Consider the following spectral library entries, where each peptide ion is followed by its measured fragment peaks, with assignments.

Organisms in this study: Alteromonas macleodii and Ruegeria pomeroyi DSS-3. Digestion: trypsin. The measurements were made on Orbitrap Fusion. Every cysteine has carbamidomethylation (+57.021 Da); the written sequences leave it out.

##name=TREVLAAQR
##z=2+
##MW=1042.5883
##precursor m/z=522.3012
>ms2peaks
158.094 : 120 [y1-NH3]
173.130 : 94
175.119 : 999 [y1]
201.124 : 128
241.131 : 170 [b2-NH3]
289.163 : 325
300.063 : 107
301.062 : 191
303.176 : 107 [y2]
370.175 : 104 [b3-NH3]
493.846 : 147
500.288 : 329
500.792 : 392
558.340 : 135 [y5]
571.360 : 125
580.142 : 119
590.330 : 124
657.409 : 205 [y6]
786.449 : 198 [y7]
870.501 : 149
Match confidence: 99%

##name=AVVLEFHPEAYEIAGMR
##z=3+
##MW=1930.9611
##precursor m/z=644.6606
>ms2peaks
169.097 : 77
171.113 : 577 [b2]
175.119 : 176 [y1]
185.165 : 142
199.107 : 121
200.139 : 306
213.159 : 97
228.134 : 287
242.149 : 154
257.139 : 89
270.181 : 111 [b3]
285.134 : 132
299.171 : 133
314.134 : 72
330.110 : 73
342.202 : 75 [VLE internal]
414.177 : 126 [EFH internal]
434.216 : 110 [y4]
495.292 : 68
499.264 : 80
524.277 : 547
527.261 : 82 [LEFH internal]
547.301 : 87 [y5]
548.360 : 146
598.334 : 115
626.330 : 82
628.294 : 73 [y11-H2O²⁺]
637.303 : 82 [y11²⁺]
663.382 : 78
722.417 : 110
734.418 : 180
831.900 : 128 [y14²⁺]
849.445 : 301
881.432 : 120 [y15²⁺]
910.445 : 96 [y8]
950.492 : 355
989.576 : 407
1047.545 : 664
1060.615 : 160
1136.539 : 999 [y10]
Match confidence: 99%